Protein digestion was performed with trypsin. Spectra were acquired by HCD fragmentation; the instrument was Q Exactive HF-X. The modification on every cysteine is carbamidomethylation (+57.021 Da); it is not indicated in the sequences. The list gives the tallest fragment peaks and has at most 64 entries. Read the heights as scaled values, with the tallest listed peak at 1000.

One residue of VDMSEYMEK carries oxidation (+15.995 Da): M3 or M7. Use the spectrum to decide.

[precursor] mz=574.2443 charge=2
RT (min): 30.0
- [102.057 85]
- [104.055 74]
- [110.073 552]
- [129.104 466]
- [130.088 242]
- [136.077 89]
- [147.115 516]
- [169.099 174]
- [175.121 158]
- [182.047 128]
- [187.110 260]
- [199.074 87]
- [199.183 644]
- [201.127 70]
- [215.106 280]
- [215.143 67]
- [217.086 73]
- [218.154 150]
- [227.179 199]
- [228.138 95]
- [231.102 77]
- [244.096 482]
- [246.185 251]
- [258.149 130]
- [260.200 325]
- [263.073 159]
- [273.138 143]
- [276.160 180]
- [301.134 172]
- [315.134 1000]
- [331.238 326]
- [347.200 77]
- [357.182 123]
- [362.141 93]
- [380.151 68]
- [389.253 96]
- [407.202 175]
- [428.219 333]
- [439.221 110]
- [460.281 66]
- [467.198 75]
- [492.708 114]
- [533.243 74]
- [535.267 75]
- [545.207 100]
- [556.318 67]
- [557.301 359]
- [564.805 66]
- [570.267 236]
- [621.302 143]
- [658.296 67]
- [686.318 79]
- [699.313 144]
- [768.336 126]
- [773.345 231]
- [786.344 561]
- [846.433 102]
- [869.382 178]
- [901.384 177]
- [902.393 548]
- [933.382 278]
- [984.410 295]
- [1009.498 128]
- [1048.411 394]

On the basis of y3 at 407.202, y4 at 570.267 and y6 at 786.344, the site that fits is M3, not M7. With the modification at M3, the peptide reads VDM[Oxidation]SEYMEK.

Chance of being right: 0.99
Labelled peaks: 786.344 y6; 147.115 y1; 129.104 y1-H2O; 1048.411 y8; 984.410 y8-CH4SO; 215.106 b2; 933.382 y7; 187.110 a2; 130.088 y1-NH3; 570.267 y4; 276.160 y2; 869.382 y7-CH4SO; 407.202 y3; 699.313 y5; 258.149 y2-H2O; 768.336 y6-H2O; 362.141 b3; 136.077 immonium Y; 102.057 immonium E; 467.198 y7^2; 104.055 immonium M; 380.151 internal SEY